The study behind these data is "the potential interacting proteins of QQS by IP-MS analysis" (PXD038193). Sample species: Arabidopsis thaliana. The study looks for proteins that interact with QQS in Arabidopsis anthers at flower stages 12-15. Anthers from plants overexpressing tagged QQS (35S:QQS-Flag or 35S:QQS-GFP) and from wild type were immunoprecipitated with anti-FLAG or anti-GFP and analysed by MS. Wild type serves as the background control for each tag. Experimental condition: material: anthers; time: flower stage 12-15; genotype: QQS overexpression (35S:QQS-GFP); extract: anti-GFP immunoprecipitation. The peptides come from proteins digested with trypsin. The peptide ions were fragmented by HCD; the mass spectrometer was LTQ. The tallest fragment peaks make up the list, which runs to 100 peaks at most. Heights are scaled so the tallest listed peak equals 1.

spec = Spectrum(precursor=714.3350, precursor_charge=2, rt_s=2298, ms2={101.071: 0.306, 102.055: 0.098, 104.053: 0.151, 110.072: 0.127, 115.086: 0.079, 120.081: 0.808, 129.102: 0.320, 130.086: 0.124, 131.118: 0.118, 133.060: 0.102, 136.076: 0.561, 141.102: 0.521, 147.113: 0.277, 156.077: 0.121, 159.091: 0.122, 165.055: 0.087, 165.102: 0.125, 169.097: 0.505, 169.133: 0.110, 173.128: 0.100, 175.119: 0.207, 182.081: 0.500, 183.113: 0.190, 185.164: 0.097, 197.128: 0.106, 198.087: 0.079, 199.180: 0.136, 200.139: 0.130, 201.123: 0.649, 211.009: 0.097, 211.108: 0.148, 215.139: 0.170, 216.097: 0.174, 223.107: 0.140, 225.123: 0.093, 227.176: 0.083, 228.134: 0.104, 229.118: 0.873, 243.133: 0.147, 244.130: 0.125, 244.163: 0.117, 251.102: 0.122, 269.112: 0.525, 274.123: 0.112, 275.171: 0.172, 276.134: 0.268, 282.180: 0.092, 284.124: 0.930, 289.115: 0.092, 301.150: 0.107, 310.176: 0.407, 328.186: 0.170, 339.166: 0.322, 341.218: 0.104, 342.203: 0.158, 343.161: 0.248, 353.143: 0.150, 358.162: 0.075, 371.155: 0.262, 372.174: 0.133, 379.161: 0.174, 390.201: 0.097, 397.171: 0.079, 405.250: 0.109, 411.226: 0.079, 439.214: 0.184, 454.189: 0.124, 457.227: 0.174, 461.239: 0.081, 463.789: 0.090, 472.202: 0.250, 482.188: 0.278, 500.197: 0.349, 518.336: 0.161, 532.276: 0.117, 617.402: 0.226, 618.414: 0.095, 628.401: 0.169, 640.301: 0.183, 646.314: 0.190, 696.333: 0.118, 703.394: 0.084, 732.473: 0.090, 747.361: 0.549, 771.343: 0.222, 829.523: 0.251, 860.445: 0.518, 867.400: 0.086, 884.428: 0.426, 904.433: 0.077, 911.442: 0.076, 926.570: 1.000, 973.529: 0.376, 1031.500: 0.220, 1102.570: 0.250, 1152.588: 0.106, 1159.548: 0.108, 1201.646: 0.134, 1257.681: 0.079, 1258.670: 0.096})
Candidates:
1) KGDPAGNMLFQSY (prob. 99%)
Mods: none
Mass error: +0.2 ppm
Explained intensity: 28%
Backbone bonds with an ion: 7 of 12
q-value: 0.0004
Precursor neutral mass: 1426.655 Da
Ions assigned: b3-NH3 at 284.124; imm F at 120.081; imm Y at 136.076; y2 at 269.112; b2-NH3 at 169.097; y1 at 182.081; b9 at 884.428; imm Q at 101.071; b8 at 771.343; b10 at 1031.500; b7 at 640.301; y3-H2O at 379.161; imm M at 104.053; y2-H2O at 251.102; b11 at 1159.548; b3 at 301.150; b9-NH3 at 867.400; y3 at 397.171